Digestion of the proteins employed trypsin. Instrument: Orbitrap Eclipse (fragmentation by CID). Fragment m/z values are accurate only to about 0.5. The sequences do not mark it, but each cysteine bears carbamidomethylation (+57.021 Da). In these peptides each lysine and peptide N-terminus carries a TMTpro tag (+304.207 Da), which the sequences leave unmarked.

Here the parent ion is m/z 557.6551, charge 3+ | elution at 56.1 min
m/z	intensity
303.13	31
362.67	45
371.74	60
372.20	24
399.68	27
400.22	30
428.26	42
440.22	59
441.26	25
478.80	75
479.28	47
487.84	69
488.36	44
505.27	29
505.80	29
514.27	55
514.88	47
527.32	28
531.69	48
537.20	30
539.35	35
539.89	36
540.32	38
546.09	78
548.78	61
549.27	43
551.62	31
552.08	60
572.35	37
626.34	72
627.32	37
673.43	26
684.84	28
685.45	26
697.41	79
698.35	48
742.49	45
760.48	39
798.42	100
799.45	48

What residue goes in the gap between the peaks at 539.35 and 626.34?
Spacing 86.99 -> serine (S), residue mass 87.03.

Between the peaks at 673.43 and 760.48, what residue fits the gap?
A residue mass of 87.03, that of serine (S), matches the observed gap of 87.05.

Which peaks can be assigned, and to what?
303.13 (y2) | 440.22 (y3) | 539.35 (y4) | 626.34 (y5) | 697.41 (y6) | 798.42 (y7) | 399.68 (y7++) | 572.35 (b3) | 673.43 (b4) | 760.48 (b5) | 487.84 (b7++) | 684.84 (b11++) | 551.62 (precursor-H2O+++) | 627.32 (y5 isotope) | 799.45 (y7 isotope)

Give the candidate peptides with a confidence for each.
APVTSLTASVHQR, 99%

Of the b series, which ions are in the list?
b3, b4, b5, b7 and b11.

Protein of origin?
Arginine--tRNA ligase (argS, A0A291QCZ5), residues 2 to 14.

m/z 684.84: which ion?
The ion b11++ gives the peak at m/z 684.84; it corresponds to the first 11 residues (APVTSLTASVH), charge 2+.